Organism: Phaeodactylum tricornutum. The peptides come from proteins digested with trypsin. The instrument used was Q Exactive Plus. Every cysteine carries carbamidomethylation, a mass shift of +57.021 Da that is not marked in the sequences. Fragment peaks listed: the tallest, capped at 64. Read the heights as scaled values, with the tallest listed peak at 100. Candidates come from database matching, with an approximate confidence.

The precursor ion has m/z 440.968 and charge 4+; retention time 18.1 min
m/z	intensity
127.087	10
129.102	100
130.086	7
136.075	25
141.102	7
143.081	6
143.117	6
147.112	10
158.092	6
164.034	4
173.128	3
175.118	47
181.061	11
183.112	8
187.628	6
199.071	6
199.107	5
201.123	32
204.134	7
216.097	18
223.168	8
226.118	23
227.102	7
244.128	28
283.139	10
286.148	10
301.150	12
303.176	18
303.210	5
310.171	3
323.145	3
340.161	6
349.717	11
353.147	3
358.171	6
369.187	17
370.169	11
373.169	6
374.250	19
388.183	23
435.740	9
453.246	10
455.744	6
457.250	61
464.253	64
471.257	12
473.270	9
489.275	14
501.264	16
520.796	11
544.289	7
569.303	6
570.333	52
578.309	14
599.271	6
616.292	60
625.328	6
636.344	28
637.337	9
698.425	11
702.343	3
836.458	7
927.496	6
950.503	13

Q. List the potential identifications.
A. SQAAMNAHNTVFDAKR
Posterior probability: 0.99

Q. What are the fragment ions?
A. [(158.092, "y1-NH3"), (175.118, "y1"), (187.628, "y3++"), (199.071, "b2-NH3"), (216.097, "b2"), (303.210, "y2"), (340.161, "b4-H2O"), (358.171, "b4"), (374.250, "y3"), (489.275, "y4"), (544.289, "y9++"), (636.344, "y5"), (702.343, "y12++"), (836.458, "y7"), (950.503, "y8")]

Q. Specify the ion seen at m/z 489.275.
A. m/z 489.275: y4, the last 4 residues (DAKR), charge 1+.